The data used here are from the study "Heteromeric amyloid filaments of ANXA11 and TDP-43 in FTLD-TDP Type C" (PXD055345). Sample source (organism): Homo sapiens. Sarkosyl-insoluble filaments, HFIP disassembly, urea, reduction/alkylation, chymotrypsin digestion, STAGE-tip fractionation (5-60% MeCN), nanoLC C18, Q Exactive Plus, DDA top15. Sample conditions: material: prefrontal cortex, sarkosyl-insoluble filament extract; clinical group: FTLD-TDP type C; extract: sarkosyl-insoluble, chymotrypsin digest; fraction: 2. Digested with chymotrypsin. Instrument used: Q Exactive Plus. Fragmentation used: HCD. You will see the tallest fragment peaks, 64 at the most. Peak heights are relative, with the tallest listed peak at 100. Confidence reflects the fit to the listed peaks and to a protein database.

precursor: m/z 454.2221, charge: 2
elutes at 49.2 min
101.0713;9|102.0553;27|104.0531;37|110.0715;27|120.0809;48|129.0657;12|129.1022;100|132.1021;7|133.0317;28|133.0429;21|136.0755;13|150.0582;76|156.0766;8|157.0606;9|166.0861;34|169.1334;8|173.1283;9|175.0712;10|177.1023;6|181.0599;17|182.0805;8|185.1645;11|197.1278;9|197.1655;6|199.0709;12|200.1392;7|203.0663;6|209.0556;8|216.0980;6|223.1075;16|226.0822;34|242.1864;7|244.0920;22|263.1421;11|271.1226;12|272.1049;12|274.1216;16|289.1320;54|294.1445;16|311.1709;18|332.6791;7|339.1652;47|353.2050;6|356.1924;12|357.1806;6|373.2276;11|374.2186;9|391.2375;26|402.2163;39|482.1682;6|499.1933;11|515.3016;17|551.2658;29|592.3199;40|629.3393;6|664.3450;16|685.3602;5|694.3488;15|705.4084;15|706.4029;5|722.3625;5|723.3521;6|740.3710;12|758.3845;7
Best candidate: ENLC(+57.02)KIM
Assignment confidence: 50%
Competing matches: ENLC(+57.02)KLM 50%
Measured neutral mass: 906.430 Da
Peak annotations under the best match: 102.06 a1 | 104.05 imm(M) | 133.04 imm(C(cam)) | 150.06 y1 | 216.10 a2 | 226.08 b2-H2O | 244.09 b2 | 263.14 y2 | 332.68 y5++ | 339.17 b3-H2O | 357.18 b3 | 373.23 y3-H2O | 391.24 y3 | 402.22 internal LC(+57.02)K | 499.19 b4-H2O | 515.30 internal LC(+57.02)KI | 551.27 y4 | 664.35 y5 | 740.37 b6-H2O | 758.38 b6